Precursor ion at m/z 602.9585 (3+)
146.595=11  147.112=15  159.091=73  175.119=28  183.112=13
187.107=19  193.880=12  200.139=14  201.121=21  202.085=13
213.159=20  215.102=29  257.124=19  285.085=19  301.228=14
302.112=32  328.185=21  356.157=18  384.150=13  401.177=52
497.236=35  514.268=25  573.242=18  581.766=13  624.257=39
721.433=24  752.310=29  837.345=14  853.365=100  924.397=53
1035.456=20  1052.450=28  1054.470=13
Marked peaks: 175.119 [y1 +R] | 624.257 [y4 +C[Cysteinyl]LN] | 752.310 [y5 +Q] | 853.365 [y6 +T] | 924.397 [y7 +A] | 1052.450 [y8 +Q] | 302.112 [b2 +WD] | 401.177 [b3 +V] | 514.268 [b4 +L] | 581.766 [y9-H2O++] | 187.107 [internal DV-CO] | 213.159 [internal VL] | 215.102 [internal DV] | 257.124 [internal QQ] | 328.185 [internal DVL] | 159.091 [W immonium]
Proposed sequence: WDVLIQQATQC[Cysteinyl]LNR (prob. 85%)
Mods: cysteinylation on C11; Bonds covered: 9 of 13; Protein match: Heterogeneous nuclear ribonucleoprotein U-like protein 1 (HNRNPUL1, Q9BUJ2); Residues: 477-490; Protein's organism: Homo sapiens

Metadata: The sample originates from Homo sapiens. Conditions of this sample: material: cells; extract: streptavidin pull-down of biotinylated proteins. Proteins were digested with trypsin. Instrument for these spectra: Q Exactive HF. Peaks come from MaxQuant's processed lists, in which most multiply charged fragments are given as 1+.